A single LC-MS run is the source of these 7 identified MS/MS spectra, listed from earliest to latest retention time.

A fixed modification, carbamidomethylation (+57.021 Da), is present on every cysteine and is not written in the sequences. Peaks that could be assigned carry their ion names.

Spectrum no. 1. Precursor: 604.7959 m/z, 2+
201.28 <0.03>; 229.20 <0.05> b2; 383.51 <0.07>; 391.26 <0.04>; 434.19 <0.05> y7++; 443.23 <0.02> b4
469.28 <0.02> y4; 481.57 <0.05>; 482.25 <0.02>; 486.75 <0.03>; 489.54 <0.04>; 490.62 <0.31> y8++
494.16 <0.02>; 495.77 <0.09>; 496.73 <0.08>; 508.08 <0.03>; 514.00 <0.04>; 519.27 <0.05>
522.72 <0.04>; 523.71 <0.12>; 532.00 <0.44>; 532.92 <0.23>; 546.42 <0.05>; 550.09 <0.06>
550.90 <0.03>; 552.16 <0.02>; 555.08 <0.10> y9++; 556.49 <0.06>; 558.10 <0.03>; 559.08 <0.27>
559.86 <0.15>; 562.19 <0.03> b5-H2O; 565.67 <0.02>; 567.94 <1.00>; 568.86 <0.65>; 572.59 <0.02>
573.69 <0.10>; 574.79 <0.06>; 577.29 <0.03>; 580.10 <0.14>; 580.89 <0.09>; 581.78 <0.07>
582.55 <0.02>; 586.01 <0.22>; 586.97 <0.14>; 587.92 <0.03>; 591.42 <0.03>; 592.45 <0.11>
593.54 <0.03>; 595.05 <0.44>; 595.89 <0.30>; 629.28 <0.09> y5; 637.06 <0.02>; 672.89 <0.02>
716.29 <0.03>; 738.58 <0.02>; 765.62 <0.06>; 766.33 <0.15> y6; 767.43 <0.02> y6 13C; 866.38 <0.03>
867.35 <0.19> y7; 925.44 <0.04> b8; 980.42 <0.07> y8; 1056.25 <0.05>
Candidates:
  VEITHCGQMK[Label:13C(6)] | secure
PTMs: a heavy SILAC label on K10
Molecular formula: C43[13C]6H83N15O16S2
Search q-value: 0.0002
Precursor neutral mass: 1207.577 Da
Order not shown by the fragments: G7-Q8, M9-K10

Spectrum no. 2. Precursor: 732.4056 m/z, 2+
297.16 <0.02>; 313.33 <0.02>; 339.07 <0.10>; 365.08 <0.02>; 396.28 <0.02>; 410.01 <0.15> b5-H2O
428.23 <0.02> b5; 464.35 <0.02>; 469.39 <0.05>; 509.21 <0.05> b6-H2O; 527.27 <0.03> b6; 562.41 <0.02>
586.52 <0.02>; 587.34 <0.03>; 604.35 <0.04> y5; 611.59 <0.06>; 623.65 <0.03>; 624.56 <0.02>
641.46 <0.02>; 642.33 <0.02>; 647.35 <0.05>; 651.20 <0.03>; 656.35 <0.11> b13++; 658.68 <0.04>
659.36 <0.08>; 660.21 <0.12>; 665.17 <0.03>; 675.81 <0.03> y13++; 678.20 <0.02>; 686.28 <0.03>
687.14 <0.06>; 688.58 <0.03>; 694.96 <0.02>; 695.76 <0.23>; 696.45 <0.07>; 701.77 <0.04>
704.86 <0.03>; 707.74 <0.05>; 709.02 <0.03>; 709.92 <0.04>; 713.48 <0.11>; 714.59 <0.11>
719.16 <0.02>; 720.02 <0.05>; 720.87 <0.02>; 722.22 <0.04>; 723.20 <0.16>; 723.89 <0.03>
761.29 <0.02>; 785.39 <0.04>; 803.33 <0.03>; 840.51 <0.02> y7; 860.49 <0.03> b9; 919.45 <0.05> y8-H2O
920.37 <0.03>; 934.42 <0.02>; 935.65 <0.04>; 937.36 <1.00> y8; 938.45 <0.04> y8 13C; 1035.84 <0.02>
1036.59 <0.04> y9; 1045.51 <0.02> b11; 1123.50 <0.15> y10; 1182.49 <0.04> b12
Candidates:
  IGAVSVPVHNAHEK[Label:13C(6)] | secure
PTMs: a heavy SILAC label on K14
Molecular formula: C58[13C]6H104N20O19
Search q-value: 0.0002
Precursor neutral mass: 1462.797 Da
Order not shown by the fragments: G2-V4, V8-H9, N10-A11

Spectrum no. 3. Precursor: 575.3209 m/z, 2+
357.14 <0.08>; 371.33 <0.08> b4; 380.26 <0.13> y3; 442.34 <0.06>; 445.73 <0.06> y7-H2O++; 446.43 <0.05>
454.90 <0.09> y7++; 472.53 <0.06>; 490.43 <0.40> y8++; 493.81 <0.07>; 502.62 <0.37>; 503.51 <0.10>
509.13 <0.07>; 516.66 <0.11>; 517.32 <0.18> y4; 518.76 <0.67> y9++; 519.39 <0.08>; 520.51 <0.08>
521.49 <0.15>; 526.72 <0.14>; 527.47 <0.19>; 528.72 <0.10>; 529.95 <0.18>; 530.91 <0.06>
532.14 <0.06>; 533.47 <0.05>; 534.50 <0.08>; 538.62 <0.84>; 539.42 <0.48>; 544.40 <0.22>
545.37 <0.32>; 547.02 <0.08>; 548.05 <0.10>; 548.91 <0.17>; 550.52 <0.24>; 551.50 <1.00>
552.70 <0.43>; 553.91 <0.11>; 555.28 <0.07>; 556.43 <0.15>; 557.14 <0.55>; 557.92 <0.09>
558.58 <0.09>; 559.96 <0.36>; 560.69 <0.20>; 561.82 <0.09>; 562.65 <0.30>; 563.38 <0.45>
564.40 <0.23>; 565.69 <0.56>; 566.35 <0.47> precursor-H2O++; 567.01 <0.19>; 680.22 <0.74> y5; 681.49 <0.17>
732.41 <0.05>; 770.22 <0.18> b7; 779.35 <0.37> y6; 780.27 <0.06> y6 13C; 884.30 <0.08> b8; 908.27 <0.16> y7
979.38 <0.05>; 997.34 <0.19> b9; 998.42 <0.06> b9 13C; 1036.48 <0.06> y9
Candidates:
  IGAEVYHNLK[Label:13C(6)] | secure
PTMs: a heavy SILAC label on K10
Molecular formula: C46[13C]6H82N14O15
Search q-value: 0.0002
Precursor neutral mass: 1148.627 Da
Order not shown by the fragments: none

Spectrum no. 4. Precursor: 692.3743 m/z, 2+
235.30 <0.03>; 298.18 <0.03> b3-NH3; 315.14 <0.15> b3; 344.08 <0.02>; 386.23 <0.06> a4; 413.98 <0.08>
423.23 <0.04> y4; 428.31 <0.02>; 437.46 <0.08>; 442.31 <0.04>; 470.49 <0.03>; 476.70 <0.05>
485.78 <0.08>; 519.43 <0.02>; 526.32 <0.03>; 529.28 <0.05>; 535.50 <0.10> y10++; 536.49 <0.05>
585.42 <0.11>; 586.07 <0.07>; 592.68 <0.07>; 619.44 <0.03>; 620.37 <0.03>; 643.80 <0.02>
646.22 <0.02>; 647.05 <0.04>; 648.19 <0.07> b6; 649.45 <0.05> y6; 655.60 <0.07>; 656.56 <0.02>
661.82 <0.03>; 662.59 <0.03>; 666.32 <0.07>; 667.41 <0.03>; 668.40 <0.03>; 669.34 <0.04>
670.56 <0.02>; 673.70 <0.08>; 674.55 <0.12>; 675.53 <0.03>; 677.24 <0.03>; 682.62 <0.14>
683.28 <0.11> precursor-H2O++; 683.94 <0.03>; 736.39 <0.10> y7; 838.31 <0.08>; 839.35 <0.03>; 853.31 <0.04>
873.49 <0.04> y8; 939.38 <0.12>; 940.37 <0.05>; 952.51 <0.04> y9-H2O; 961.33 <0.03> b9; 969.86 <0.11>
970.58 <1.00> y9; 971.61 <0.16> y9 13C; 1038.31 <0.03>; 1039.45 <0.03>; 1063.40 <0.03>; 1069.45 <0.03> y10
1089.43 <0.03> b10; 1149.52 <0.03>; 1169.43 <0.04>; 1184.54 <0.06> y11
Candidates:
  AQDVPHSLLQGGR[Label:13C(6)] | secure
PTMs: a heavy SILAC label on R13
Molecular formula: C52[13C]6H96N20O19
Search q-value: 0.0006
Precursor neutral mass: 1382.734 Da
Order not shown by the fragments: A1-Q2, G11-R13

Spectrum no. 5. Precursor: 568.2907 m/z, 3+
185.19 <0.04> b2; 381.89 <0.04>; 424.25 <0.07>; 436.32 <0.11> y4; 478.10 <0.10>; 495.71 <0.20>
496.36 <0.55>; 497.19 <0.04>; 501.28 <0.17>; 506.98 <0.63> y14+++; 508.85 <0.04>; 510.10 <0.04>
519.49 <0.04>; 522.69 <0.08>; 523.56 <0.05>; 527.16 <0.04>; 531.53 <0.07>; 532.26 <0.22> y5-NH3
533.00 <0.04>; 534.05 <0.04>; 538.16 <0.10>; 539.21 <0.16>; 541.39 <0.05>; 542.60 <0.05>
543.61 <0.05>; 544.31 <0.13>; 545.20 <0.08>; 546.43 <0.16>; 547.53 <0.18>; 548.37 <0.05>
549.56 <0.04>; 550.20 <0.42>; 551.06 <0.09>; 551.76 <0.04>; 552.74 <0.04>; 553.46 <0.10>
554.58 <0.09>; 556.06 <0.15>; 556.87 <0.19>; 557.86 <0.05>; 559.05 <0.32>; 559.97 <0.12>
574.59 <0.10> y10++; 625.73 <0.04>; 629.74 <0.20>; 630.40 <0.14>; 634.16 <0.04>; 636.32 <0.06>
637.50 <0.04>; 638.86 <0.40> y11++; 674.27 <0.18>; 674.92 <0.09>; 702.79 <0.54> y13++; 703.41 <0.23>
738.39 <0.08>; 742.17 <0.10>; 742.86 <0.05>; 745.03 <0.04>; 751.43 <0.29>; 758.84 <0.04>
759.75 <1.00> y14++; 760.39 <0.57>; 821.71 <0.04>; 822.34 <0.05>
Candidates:
  ALNGAEPNYHSLPSAR[Label:13C(6)] | secure
PTMs: a heavy SILAC label on R16
Molecular formula: C67[13C]6H113N23O24
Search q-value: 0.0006
Precursor neutral mass: 1701.850 Da
Order not shown by the fragments: A1-L2, G4-A5, P7-L12, P13-R16

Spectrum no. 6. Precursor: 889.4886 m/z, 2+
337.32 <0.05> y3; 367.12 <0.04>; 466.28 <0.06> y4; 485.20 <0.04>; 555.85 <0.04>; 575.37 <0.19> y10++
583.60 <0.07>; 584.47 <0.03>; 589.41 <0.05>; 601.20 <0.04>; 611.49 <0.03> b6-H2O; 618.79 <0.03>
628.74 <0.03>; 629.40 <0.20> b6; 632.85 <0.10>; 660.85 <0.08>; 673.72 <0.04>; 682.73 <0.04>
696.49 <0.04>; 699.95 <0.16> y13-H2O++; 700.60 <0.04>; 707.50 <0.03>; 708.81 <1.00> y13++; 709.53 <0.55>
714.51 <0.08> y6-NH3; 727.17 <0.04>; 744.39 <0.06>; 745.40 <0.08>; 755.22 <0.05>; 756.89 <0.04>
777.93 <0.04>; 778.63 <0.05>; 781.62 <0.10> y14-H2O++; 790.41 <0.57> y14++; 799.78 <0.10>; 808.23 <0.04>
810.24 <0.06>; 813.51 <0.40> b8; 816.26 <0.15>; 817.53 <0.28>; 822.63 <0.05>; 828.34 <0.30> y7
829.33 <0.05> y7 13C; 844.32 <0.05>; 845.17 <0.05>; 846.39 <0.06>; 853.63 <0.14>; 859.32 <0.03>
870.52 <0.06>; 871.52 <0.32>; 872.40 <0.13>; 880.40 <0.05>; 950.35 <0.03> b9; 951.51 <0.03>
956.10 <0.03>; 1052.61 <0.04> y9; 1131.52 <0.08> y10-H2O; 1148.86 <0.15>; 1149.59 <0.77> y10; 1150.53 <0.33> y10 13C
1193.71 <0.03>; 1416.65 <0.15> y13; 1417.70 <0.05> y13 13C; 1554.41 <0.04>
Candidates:
  VVYPGLPSHPQHELAK[Label:13C(6)] | secure
PTMs: a heavy SILAC label on K16
Molecular formula: C76[13C]6H126N22O22
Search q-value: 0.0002
Precursor neutral mass: 1776.963 Da
Order not shown by the fragments: P4-L6, P10-H12, L14-K16

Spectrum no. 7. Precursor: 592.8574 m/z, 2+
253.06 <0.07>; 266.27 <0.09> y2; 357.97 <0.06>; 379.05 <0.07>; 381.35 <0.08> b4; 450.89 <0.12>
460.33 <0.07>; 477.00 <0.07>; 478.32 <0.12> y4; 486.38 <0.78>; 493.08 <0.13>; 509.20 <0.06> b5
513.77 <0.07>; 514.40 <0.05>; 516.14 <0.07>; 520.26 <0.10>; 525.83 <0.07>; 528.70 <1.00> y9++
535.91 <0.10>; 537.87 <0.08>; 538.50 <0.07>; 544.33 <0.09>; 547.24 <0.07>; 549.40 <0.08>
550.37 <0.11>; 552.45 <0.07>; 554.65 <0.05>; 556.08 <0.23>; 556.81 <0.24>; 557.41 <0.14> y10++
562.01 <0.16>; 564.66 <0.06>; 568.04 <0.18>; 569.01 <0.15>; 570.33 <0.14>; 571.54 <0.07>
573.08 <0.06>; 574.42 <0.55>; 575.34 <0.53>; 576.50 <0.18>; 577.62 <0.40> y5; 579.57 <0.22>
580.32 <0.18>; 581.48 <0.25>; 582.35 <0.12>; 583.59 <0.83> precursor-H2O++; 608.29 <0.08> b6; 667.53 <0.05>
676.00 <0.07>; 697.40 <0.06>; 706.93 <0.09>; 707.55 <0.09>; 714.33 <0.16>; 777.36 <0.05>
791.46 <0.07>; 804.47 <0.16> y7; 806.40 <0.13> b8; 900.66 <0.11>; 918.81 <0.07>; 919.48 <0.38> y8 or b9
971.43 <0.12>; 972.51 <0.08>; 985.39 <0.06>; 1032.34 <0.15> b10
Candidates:
  AGHDQVVVLLK[Label:13C(6)] | secure
PTMs: a heavy SILAC label on K11
Molecular formula: C47[13C]6H91N15O15
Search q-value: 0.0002
Precursor neutral mass: 1183.700 Da
Order not shown by the fragments: H3-D4

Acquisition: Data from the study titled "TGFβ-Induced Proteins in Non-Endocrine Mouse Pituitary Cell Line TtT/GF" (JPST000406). Taxon: Mus musculus. The sample: strain: TtT/GF; material: cultured cells; silac mix: vehicle (light) and TGFβ (heavy); fraction: fraction 16. Digestion of the proteins employed trypsin. The experiment used LTQ Orbitrap as its mass spectrometer. Fragment masses are of low resolution, good to about 0.5 m/z.